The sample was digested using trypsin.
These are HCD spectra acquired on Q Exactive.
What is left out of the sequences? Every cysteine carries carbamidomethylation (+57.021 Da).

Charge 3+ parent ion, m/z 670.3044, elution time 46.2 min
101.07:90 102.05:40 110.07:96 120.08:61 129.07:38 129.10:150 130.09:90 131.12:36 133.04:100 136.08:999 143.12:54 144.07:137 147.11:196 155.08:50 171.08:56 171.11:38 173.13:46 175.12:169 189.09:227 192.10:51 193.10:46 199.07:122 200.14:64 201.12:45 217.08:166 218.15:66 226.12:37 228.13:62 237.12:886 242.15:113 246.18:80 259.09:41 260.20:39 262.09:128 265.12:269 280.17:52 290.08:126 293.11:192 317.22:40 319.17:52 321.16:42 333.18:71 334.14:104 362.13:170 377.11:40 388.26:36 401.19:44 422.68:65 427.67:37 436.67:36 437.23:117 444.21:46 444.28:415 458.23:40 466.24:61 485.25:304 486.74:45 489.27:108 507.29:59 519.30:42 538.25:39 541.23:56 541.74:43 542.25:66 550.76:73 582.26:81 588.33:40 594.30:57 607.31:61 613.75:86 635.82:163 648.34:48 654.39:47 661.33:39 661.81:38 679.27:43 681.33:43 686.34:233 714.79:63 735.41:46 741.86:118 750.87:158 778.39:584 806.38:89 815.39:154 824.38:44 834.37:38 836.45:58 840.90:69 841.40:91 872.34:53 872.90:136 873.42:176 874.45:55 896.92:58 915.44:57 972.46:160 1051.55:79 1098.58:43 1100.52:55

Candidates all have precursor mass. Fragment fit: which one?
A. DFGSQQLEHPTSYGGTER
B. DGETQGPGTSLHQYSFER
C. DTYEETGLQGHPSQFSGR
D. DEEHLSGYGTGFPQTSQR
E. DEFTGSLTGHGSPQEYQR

Option C: DTYEETGLQGHPSQFSGR. The b and y ions that match come to 1 for A, 2 for B, 19 for C, 1 for D and 2 for E.

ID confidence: confident
Fragment ions:
136.08  immonium Y
778.39  y7
686.34  y13^2
189.09  a2
362.13  b3-H2O
175.12  y1
217.08  b2
635.82  y12^2
972.46  y9
750.87  y14^2
815.39  y15^2
199.07  b2-H2O
741.86  y14-H2O^2
110.07  immonium H
101.07  immonium Q
806.38  y15-H2O^2
550.76  y10^2
542.25  y10-NH3^2
120.08  immonium F
607.31  y11^2
466.24  y4
896.92  y16^2
915.44  y8
594.30  y5
1100.52  y10
319.17  y3
486.74  y9^2
681.33  y6
102.05  immonium E
458.23  y8^2